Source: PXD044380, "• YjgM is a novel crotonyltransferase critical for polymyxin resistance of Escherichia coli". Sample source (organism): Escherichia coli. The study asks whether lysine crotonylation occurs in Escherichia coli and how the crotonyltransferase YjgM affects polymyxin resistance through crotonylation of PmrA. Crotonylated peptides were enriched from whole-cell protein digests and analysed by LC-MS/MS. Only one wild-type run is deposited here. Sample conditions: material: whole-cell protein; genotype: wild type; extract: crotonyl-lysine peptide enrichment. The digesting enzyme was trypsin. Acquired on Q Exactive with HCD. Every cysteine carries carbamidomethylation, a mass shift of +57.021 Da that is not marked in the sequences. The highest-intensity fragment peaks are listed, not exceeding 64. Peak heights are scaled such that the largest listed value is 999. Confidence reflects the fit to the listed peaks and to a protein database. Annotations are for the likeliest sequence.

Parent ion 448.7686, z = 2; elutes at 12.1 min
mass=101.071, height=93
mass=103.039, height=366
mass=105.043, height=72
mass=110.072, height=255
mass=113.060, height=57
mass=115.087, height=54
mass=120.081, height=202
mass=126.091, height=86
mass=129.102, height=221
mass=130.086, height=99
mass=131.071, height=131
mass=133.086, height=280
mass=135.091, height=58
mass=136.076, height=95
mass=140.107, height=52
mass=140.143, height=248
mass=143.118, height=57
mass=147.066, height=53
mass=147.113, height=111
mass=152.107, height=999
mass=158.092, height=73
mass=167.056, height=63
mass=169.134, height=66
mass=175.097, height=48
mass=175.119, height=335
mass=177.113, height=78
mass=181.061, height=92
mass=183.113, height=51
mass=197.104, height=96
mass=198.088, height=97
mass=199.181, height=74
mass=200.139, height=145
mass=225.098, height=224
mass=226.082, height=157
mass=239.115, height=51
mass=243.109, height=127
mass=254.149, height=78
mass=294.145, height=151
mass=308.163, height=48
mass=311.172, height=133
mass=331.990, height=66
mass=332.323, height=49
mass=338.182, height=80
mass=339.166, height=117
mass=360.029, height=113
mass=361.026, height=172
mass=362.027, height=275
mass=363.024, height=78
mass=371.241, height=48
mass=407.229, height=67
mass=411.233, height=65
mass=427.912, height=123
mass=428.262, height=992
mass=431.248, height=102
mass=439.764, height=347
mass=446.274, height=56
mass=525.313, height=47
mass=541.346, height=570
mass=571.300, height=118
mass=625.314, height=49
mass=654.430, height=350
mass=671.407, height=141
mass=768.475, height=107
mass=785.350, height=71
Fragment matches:
y1 +R 175.119
y2 +K(+68.03) 371.241
y3 +G 428.262
y4 +L 541.346
y5 +L 654.430
y6 +N 768.475
b2 +QN 243.109
y1-NH3 158.092
y3-NH3 411.233
b2-H2O 225.098
b2-NH3 226.082
b3-H2O 338.182
b3-NH3 339.166
a1 101.071
parent-H2O²⁺ 439.764
Suggested sequence: QNLLGK(+68.03)R, 99%
Elemental formula: C39H69N13O11
Monoisotopic mass: 895.5240 Da
Error: -1.5 ppm
Intensity explained: 37%
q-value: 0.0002
Source protein: DNA-directed RNA polymerase subunit beta' (rpoC, P0A8T8)
Position in protein: 340-346
Measured neutral mass: 895.523 Da